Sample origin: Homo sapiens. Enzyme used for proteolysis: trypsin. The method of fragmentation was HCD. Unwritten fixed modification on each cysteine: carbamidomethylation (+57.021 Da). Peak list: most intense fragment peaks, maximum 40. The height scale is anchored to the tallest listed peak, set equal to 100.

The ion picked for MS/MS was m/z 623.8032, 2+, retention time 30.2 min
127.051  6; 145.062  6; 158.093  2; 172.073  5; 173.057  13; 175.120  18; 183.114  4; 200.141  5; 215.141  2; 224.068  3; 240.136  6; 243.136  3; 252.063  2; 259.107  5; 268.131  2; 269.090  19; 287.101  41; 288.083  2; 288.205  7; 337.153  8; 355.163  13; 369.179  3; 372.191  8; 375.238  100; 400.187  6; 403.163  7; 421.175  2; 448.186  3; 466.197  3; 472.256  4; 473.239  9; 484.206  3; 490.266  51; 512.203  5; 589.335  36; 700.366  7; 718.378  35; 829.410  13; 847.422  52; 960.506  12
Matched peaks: 175.120 -> y(1) +R, 288.205 -> y(2) +L, 375.238 -> y(3) +S, 490.266 -> y(4) +N[Deamidated], 589.335 -> y(5) +V, 718.378 -> y(6) +E, 847.422 -> y(7) +E, 960.506 -> y(8) +I, 173.057 -> b(2) +DG, 287.101 -> b(3) +N, 400.187 -> b(4) +I, 158.093 -> y(1)-17, 472.256 -> y(4)-18, 473.239 -> y(4)-17, 700.366 -> y(6)-18, 829.410 -> y(7)-18, 269.090 -> b(3)-18, 512.203 -> b(5)-17, 145.062 -> a(2), 259.107 -> a(3), 372.191 -> a(4), 172.073 -> internal-GN, 215.141 -> internal-IE-28, 243.136 -> internal-IE
Suggested sequence: DGNIEEVN[Deamidated]SLR
Est. probability: 0.99
Other possibilities: none found
Chemical formula: C50H83N15O22
Backbone bonds with an ion: 9 of 10
Source protein: Serine-rich coiled-coil domain-containing protein 1 (CCSER1, Q9C0I3)
Neutral mass: 1245.592 Da